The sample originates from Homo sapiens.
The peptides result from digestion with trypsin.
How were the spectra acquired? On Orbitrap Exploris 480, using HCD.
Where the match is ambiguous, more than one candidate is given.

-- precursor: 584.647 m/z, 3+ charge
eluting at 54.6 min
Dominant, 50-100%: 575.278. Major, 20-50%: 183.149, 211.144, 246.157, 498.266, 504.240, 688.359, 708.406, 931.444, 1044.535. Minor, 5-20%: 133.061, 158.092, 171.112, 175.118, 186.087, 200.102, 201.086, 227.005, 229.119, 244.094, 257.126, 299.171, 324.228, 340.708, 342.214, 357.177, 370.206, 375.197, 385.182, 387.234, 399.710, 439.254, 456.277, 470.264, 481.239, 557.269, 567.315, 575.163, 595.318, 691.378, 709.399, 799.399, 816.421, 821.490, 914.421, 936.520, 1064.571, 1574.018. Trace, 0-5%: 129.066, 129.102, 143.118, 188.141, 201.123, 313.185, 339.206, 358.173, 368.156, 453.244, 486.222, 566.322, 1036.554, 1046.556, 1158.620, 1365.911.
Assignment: IGQAQPIIDQLAEEAR
Posterior probability: 0.99
Modified residues: none
Share of listed intensity explained: 87%
Bond coverage: 14 of 15
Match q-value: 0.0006
Protein match: Poly(U)-binding-splicing factor PUF60 (PUF60, Q9UHX1)
Protein positions: 208-223
Specificity: one end was not made by the enzyme
Order not fixed by the main ion series: I1-G2
Explained peaks: y1 at 175.118; y2 at 246.157; y3 at 375.197; y4 at 504.240; y5 at 575.278; y6 at 688.359; y7 at 816.421; y8 at 931.444; y9 at 1044.535; b2 at 171.112; b3 at 299.171; b4 at 370.206; b5 at 498.266; b6 at 595.318; b7 at 708.406; b8 at 821.490; b9 at 936.520; b10 at 1064.571; y1-17 at 158.092; y3-17 at 358.173; y5-18 at 557.269; y7-17 at 799.399; y7-18^2+ at 399.710; y8-17 at 914.421; b5-17 at 481.239; b7-17 at 691.378; b10-18 at 1046.556; a2 at 143.118; a4 at 342.214; PI-28 internal at 183.149; GQ internal at 186.087; QA internal at 200.102; AE internal at 201.086; ID-28 internal at 201.123; PI internal at 211.144; ID internal at 229.119; DQ internal at 244.094; GQA internal at 257.126; QLA internal at 313.185; PII internal at 324.228; IDQ internal at 357.177; GQAQ internal at 385.182; PIID internal at 439.254; PIIDQ internal at 567.315